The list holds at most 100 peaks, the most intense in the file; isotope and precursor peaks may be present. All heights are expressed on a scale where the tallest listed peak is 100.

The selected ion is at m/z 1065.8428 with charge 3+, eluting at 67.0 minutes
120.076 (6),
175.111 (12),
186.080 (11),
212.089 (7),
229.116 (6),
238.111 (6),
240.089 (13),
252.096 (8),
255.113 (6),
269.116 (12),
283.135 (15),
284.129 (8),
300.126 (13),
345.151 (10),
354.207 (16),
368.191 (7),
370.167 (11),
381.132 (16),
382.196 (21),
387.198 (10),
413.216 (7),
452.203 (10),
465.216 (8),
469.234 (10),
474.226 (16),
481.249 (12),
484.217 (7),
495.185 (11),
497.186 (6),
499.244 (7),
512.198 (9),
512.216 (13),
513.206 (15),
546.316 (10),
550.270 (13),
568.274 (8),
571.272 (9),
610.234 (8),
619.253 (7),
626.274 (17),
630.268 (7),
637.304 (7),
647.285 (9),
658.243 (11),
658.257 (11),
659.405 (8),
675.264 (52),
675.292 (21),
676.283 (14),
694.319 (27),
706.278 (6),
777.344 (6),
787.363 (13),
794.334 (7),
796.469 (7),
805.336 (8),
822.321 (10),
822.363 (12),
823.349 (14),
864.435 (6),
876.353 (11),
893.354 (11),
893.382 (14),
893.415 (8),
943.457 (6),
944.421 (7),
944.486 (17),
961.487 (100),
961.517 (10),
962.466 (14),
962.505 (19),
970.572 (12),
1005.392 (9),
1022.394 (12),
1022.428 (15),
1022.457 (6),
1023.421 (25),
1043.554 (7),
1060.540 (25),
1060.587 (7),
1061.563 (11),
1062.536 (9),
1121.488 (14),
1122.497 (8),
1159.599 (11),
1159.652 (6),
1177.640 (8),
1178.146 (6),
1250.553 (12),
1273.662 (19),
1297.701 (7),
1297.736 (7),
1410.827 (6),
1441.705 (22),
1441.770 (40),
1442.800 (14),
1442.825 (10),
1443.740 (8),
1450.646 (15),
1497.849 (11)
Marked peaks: y3 +PDR = 387.198, y4 +S = 474.226, y5 +Y = 637.304, y6 +G = 694.319, y8 +GI = 864.435, y9 +P = 961.487, y9 2+ = 481.249, y10 +V = 1060.540, y11 +V = 1159.599, y12 +N = 1273.662, y14 +PA = 1441.770, b4 = 512.216, b5 +Y = 675.264, b6 +F = 822.363, b7 +A = 893.382, b8 +E = 1022.428, b9 +V = 1121.488, b10 +E = 1250.553, y9-H2O = 943.457, b2-NH3 = 252.096, b4-NH3 = 495.185, b5-NH3 = 658.243, b7-NH3 = 876.353, b8-NH3 = 1005.392, a3 = 370.167, a4 = 484.217, a5 = 647.285, b9 13C = 1122.497
Suggested sequence: [+57.0215]-NPENYFAEVEQAAFSPANVVPGIGYSPDR
How sure: 55%
Also possible: NPE[+57.0215]NYFAEVEQAAFSPANVVPGIGYSPDR 15%

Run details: The sample: organism: Helicobacter pylori. Peptides were generated by digestion with trypsin.